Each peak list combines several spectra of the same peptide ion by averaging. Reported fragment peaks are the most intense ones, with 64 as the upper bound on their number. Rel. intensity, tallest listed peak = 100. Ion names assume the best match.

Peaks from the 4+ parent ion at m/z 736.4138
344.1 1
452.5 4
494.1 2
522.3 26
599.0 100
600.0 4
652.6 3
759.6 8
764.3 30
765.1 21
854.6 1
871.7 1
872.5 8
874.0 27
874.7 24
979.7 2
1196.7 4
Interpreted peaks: y2 at 522.3; y8 at 1196.7; y8(2+) at 599.0; y11(2+) at 764.3; b4 at 759.6; b5 at 872.5; b7(2+) at 494.1; b15(2+) at 874.0
Best match: [iTRAQ8plex]-IEVLLGGGDGSLAFIPN[Deamidated]DFSIAK[iTRAQ8plex]
Probability correct: 0.60
Alternatives: something unlisted (0.40)

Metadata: The sample under study is from Arabidopsis thaliana. How were the ions fragmented? By CID. MS2 resolution: low (0.5 m/z tolerance).